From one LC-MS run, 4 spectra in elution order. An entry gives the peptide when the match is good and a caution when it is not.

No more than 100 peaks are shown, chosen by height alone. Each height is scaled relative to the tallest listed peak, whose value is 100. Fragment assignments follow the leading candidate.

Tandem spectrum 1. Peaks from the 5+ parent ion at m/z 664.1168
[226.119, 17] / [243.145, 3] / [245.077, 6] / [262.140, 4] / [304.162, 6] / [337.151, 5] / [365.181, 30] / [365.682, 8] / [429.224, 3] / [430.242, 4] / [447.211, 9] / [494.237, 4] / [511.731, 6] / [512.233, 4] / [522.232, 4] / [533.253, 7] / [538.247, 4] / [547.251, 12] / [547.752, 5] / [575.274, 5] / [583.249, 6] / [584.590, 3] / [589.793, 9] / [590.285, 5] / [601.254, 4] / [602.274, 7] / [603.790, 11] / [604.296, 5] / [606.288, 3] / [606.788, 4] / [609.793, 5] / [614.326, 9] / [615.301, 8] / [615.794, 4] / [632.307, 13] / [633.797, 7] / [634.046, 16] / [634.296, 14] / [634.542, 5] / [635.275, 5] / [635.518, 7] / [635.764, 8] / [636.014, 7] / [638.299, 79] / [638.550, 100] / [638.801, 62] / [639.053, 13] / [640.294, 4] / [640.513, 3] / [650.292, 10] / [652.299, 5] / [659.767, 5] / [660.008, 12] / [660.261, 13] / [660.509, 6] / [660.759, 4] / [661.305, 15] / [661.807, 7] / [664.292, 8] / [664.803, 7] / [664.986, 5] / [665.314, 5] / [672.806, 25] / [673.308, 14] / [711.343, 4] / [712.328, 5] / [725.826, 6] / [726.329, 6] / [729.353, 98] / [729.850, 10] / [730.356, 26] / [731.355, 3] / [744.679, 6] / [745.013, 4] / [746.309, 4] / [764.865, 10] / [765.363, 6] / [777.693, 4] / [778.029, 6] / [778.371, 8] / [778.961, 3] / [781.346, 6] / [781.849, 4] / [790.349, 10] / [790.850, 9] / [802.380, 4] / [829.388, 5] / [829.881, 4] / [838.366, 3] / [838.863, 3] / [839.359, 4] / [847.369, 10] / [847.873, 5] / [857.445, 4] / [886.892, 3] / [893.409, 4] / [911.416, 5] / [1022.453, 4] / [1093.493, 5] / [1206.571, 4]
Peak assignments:
y2 262.140
y5 575.274
y6 632.307
y7 729.353
y7²⁺ 365.181
y8 857.445
y8²⁺ 429.224
y11²⁺ 615.301
y12²⁺ 672.806
y14²⁺ 764.865
y15²⁺ 829.388
y16²⁺ 886.892
y17³⁺ 634.296
y7-H2O 711.343
y7-NH3 712.328
y11-H2O²⁺ 606.288
y11-NH3²⁺ 606.788
prec⁴⁺ 829.881
int(PGGQQD) 583.249
y7²⁺ iso1 365.682
y12²⁺ iso1 673.308
y7 iso1 730.356
y7 iso2 731.355
y14²⁺ iso1 765.363
Putative peptide: AALVQRDS(ph)VMHQKDEALDEENKPGGQQDK
Est. probability: 90%
Alternative assignments: none in contention
Mass error: +8.6 ppm
Bond coverage: 11 of 28
From protein: Microtubule-associated protein 1A (Map1a, Q9QYR6)
Protein positions: 1363-1391
Organism: Mus musculus
Measured neutral mass: 3315.548 Da
Order not shown by the fragments: A1-Q12, A16-L17, E19-N21, G25-Q27, D28-K29

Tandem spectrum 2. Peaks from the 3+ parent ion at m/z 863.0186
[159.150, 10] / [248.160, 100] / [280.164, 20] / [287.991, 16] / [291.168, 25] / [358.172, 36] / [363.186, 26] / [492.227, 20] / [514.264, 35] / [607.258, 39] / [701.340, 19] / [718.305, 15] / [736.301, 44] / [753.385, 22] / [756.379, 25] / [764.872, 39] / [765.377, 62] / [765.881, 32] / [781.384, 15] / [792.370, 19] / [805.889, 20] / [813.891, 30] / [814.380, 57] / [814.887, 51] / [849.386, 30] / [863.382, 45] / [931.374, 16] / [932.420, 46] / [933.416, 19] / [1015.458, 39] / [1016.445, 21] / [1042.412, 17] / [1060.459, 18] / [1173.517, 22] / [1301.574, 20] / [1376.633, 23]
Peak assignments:
y2 248.160
y3 363.186
y4 492.227
y5 607.258
y6 736.301
y7 849.386
b3 358.172
b5 514.264
y8-H3PO4 932.420
b7-H2O 753.385
y8-H3PO4 iso1 933.416
Putative peptide: KNDGVKESSES(ph)TNTT(ph)IEDEDTK
Est. probability: 15%
Alternative assignments: KNDGVKESSEST(ph)NTT(ph)IEDEDTK, probability 15%; KNDGVKESS(ph)ESTNTT(ph)IEDEDTK, probability 15%; KNDGVKES(ph)SESTNTT(ph)IEDEDTK, probability 10%; other, probability 45%
Measured neutral mass: 2586.034 Da

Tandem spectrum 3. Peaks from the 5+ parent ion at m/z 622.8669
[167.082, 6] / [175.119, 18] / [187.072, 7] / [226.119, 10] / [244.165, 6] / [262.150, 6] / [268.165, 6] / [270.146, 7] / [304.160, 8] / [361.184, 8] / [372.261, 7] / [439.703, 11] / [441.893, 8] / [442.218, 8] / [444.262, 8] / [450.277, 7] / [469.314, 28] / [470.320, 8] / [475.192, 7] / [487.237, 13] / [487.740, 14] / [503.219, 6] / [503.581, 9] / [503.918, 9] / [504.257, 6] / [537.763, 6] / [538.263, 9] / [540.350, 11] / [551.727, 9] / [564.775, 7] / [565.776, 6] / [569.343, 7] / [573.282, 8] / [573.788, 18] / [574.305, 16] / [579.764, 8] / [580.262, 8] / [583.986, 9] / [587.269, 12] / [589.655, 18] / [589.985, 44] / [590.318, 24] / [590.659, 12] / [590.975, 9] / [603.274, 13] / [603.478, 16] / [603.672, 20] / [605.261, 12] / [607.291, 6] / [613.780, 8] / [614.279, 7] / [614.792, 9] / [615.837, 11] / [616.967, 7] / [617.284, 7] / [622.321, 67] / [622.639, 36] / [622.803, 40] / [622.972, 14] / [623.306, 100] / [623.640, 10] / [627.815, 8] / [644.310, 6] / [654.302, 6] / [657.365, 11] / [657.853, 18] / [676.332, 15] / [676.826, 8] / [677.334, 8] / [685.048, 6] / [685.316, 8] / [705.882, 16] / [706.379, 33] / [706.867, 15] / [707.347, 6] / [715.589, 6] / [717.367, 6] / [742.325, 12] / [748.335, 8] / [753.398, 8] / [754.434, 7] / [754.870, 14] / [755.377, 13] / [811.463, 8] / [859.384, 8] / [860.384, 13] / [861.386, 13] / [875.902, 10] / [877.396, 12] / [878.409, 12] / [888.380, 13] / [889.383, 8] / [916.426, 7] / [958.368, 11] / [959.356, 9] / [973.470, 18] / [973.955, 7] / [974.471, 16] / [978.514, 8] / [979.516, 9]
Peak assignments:
y1 175.119
y2 304.160
y3 361.184
y5 605.261
y6 742.325
y8 958.368
y10²⁺ 551.727
b7²⁺ 442.218
prec-H3PO4⁵⁺ 603.274
prec-H3PO4⁵⁺ iso1 603.478
Putative peptide: M(ox)KLDHELS(ph)LDRESEAGTGSSEHEDGER
Est. probability: 35%
Alternative assignments: M(ox)KLDHELSLDRES(ph)EAGTGSSEHEDGER, probability 25%; M(ox)KLDHELSLDRESEAGT(ph)GSSEHEDGER, probability 15%; M(ox)KLDHELSLDRESEAGTGSS(ph)EHEDGER, probability 5%; other, probability 20%
From protein: DmX-like protein 2 (Dmxl2, Q8BPN8)
Protein positions: 444-470
Organism: Mus musculus
Measured neutral mass: 3109.298 Da

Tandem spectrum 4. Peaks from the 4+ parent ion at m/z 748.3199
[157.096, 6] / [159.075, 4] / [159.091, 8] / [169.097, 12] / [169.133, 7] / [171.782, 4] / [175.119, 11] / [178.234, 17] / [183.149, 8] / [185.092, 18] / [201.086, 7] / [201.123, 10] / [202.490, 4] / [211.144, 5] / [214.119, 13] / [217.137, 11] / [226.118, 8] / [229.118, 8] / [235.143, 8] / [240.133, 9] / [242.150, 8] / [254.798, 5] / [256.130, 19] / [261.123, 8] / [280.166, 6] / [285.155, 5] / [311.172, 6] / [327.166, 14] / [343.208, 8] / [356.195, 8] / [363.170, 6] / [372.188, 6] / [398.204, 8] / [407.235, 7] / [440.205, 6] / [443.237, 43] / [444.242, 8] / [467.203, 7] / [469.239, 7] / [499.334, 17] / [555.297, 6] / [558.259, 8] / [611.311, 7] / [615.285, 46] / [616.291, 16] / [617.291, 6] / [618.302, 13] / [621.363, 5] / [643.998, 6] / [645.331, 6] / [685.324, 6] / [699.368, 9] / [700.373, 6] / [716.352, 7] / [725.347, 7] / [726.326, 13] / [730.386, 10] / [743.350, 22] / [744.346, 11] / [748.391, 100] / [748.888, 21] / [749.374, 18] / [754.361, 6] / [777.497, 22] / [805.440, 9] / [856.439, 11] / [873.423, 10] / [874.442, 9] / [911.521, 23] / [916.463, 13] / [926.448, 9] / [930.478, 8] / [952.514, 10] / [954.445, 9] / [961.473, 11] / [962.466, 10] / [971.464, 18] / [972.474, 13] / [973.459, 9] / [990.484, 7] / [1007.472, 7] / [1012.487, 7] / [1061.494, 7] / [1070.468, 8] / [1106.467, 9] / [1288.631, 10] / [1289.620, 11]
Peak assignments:
y4 499.334
y7 874.442
y8 961.473
b2 185.092
b3 256.130
b4 327.166
b5 398.204
b6 469.239
b8 611.311
y7-H2O 856.439
a2 157.096
immonium W 159.091
Putative peptide: (ac)-AAAAAAAAAAGDSDS(ph)WDADTFSMEDPVRK
Est. probability: 45%
Alternative assignments: (ac)-AAAAAAAAAAGDS(ph)DSWDADTFSMEDPVRK, probability 35%; (ac)-AAAAAAAAAAGDSDSWDADT(ph)FSMEDPVRK, probability 10%
Measured neutral mass: 2989.250 Da

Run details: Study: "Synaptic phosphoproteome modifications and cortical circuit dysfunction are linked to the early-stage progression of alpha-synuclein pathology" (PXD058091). The sample comes from Mus musculus. Sample details: strain: C57; material: sensorimotor cortex homogenate; treatment: alpha-synuclein preformed fibrils; time: 3 months post-injection; extract: phosphopeptide enrichment (PolyMAC). The sample was digested using trypsin. Note that the data were acquired on Orbitrap Fusion Lumos with HCD fragmentation.